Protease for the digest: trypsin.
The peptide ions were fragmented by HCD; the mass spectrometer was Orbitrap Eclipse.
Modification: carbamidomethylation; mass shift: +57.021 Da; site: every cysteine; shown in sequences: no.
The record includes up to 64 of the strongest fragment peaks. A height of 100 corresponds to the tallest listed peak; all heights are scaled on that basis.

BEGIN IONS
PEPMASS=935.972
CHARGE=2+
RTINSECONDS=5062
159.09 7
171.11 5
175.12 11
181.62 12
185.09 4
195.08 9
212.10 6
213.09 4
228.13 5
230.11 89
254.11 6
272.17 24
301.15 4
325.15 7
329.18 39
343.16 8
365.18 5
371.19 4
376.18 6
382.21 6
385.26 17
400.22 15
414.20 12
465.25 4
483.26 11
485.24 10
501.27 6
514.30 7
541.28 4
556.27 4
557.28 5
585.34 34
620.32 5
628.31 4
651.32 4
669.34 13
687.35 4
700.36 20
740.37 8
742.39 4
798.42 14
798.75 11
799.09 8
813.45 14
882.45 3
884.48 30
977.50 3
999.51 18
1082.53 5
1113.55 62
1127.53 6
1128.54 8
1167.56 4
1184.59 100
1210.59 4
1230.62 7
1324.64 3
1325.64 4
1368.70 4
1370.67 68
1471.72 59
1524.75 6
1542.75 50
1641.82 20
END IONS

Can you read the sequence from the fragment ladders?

Precursor (2+) at m/z 935.972: neutral mass 1869.929 Da.

y ions read from the C-terminal end; the starting point is water plus a proton (19.018):
y1 175.12: +156.10 = R
y2 272.17: +97.05 = P
y3 385.26: +113.09 = L/I
y4 514.30: +129.04 = E
y5 585.34: +71.04 = A
y6 700.36: +115.02 = D
y7 813.45: +113.09 = L/I
y8 884.48: +71.03 = A
y9 999.51: +115.03 = D
y10 1113.55: +114.04 = N
y11 1184.59: +71.04 = A
y12 1370.67: +186.08 = W
y13 1471.72: +101.05 = T
y14 1542.75: +71.03 = A
y15 1641.82: +99.07 = V
From: last y ion; to: whole peptide (MH+); difference: 229.12 = a gap consistent with Q + T

We read the b series from the N-terminus, starting from a proton (1.007):
b2 230.11: +229.10 = a gap consistent with Q + T
b3 329.18: +99.07 = V
b4 400.22: +71.04 = A
b5 501.27: +101.05 = T
b6 687.35: +186.08 = W

Reading, N- to C-terminus: <gap 229.10>VATWANDALDAELPR (unresolved stretches are given as masses). Any L could be I.

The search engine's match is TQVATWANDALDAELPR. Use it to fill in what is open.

229.10 = TQ (calculated 229.106)
Peptide mass: 1869.922 Da (calculated).

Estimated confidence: 99%
Assigned peaks: 1184.59 is y11, 230.11 is b2, 1370.67 is y12, 1113.55 is y10, 1471.72 is y13, 1542.75 is y14, 329.18 is b3, 585.34 is y5, 884.48 is y8, 272.17 is y2, 1641.82 is y15, 700.36 is y6, 999.51 is y9, 385.26 is y3, 400.22 is b4, 813.45 is y7, 669.34 is b6-H2O, 414.20 is NDAL internal, 483.26 is b5-H2O, 175.12 is y1, 740.37 is b7-H2O, 159.09 is Imm-W, 514.30 is y4, 501.27 is b5, 382.21 is b4-H2O, 212.10 is b2-H2O, 1524.75 is y14-H2O, 228.13 is QV internal, 171.11 is VA internal, 557.28 is y10++, 687.35 is b6, 1167.56 is y11-NH3, 371.19 is ALDA internal, 213.09 is b2-NH3
Another precursor seems to contribute: WPDFNQEAYVGGTMVR, charge 2, m/z 935.44; its peaks: 620.32 is y6, 882.45 is y8, 1082.53 is y10, 1210.59 is y11, 1324.64 is y12